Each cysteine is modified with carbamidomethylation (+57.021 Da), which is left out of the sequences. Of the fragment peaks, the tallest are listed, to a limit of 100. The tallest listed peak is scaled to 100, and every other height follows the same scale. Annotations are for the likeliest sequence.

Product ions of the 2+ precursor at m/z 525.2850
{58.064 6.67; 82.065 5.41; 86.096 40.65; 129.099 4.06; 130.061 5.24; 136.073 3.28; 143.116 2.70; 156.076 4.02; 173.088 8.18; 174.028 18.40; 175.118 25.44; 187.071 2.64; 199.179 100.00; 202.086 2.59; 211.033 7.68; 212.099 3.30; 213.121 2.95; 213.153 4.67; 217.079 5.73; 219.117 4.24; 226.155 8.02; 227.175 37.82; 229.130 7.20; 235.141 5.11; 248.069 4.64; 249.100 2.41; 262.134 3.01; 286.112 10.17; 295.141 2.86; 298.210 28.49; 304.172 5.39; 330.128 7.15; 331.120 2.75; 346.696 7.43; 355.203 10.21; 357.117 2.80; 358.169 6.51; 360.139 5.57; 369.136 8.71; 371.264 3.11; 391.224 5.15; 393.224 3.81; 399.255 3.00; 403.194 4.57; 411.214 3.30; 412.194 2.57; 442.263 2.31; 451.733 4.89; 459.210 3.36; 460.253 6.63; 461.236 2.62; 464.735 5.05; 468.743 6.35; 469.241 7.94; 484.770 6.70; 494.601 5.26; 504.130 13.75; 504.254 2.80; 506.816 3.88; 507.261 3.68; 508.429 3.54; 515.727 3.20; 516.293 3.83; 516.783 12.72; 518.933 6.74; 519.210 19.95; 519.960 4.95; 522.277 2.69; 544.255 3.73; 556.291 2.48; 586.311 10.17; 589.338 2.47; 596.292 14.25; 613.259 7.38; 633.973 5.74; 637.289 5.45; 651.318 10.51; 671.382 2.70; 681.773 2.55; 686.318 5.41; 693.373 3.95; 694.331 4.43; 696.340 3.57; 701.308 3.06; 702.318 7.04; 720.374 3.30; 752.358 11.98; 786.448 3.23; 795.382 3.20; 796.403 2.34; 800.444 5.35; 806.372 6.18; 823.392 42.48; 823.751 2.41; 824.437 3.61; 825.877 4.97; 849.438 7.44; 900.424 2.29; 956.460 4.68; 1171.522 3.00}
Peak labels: y1 +R at 175.118, y3 +FA at 393.224, y4 +E at 522.277, y5 +E at 651.318, y6 +T at 752.358, y7 +A at 823.392, y7++ at 412.194, y8++ +L at 468.743, b2 +LL at 227.175, b3 +A at 298.210, b4 +T at 399.255, y2-NH3 at 229.130, y4-H2O at 504.254, y7-NH3 at 806.372, y7-H2O++ at 403.194, a2 at 199.179, a4 at 371.264, internal TEE at 360.139, immonium L/I at 86.096
Sequence: LLATEEFAR
Certainty: 0.99
Competing matches: none
Modifications: none
Elemental formula: C47H76N12O15
Theoretical neutral mass: 1048.5553 Da
Explained intensity: 44%
Bond coverage: 7 of 8
Order not fixed by the main ion series: F7-A8

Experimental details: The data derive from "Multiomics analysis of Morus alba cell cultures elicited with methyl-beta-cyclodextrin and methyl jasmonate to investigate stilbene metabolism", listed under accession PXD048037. The biological material was derived from Morus alba. Sample conditions: material: suspension culture cells; extract: total protein, phenol extraction, tryptic digest; treatment: control (unelicited); time: 72 h. Protease used: trypsin. Instrument: 6550 iFunnel Q-TOF LC/MS; fragmentation: CID.